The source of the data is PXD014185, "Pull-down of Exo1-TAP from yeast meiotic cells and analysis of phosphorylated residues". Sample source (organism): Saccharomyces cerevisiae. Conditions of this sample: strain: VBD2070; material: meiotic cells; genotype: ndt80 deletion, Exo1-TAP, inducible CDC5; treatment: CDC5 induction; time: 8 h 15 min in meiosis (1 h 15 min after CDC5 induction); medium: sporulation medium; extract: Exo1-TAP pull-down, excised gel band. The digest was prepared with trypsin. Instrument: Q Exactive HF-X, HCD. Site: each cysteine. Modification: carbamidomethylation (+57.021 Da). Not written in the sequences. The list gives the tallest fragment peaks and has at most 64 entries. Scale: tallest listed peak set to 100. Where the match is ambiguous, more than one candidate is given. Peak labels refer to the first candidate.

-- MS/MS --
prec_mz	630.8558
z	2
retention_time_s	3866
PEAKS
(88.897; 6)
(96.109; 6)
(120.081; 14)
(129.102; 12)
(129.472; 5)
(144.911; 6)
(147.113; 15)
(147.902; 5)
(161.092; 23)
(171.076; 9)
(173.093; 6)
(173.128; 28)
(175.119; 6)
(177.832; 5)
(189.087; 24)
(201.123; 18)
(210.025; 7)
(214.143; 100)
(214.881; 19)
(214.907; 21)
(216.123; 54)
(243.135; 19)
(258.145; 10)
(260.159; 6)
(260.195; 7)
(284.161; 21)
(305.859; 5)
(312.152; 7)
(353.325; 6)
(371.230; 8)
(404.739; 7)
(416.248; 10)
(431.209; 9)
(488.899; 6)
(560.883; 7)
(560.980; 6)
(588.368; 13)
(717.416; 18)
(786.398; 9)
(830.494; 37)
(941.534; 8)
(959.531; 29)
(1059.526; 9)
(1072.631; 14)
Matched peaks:
| m/z | ion |
|---|---|
| 129.102 | y1-H2O |
| 147.113 | y1 |
| 161.092 | a2 |
| 171.076 | b2-H2O |
| 189.087 | b2 |
| 260.195 | y2 |
| 284.161 | b3-H2O |
| 371.230 | y3-NH3 |
| 431.209 | b4 |
| 588.368 | y5 |
| 717.416 | y6 |
| 830.494 | y7 |
| 941.534 | y8-H2O |
| 959.531 | y8 |
| 1072.631 | y9 |
Candidates: {"TSLELESLQLK": "99%"}
Elemental formula: C55H97N13O20; Monoisotopic mass: 1259.6973 Da; Intensity explained: 37%